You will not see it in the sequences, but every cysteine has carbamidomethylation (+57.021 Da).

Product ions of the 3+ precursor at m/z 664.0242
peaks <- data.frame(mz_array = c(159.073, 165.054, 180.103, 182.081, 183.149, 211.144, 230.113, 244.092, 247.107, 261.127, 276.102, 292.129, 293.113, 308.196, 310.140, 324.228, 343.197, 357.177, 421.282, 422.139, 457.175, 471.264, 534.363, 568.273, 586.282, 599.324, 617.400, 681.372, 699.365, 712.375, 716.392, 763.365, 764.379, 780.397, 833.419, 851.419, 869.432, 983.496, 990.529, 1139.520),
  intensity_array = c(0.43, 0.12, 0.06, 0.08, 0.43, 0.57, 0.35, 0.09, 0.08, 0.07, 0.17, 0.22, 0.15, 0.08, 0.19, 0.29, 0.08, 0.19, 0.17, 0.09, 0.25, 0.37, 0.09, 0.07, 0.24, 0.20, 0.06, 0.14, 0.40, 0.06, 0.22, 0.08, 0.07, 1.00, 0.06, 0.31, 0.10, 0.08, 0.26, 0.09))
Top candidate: SAALDQLSTLPLPLLM(+15.99)QY, 0.99
Modified residues: oxidation on M16
Precursor error: +0.8 ppm
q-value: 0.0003
Source protein: Protein transport protein SEC24 (SMACR_03493, A0A8S8ZGI0)
Protein positions: 766-783
Peak annotations: y1 (182.081), y2 (310.140), y3 (457.175), y6 (780.397), y8 (990.529), b2 (159.073), b3 (230.113), b4 (343.197), b6 (586.282), b7 (699.365), y2-H2O (292.129), y2-NH3 (293.113), y6-CH4SO (716.392), y6-NH3 (763.365), b6-H2O (568.273), b9-H2O (869.432), b10-NH3 (983.496), internal LP-CO (183.149), internal LP (211.144), internal DQ (244.092), internal LM(+15.99) (261.127), internal M(+15.99)Q (276.102), internal PLP (308.196), internal LPL (324.228), internal LDQ (357.177), internal LPLP (421.282), internal PLLM(+15.99) (471.264), internal PLPLL (534.363), internal PLLM(+15.99)Q (599.324)

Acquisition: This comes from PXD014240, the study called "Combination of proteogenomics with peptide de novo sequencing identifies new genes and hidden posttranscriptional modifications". Sample from Sordaria macrospora. Sample conditions: strain: R19027 (wild type); genotype: wild type; genome: PRJNA391581; material: mycelium; time: 7 days; medium: BMM liquid medium; method: trypsin digestion, pH 8. Peptides were produced with trypsin as the protease.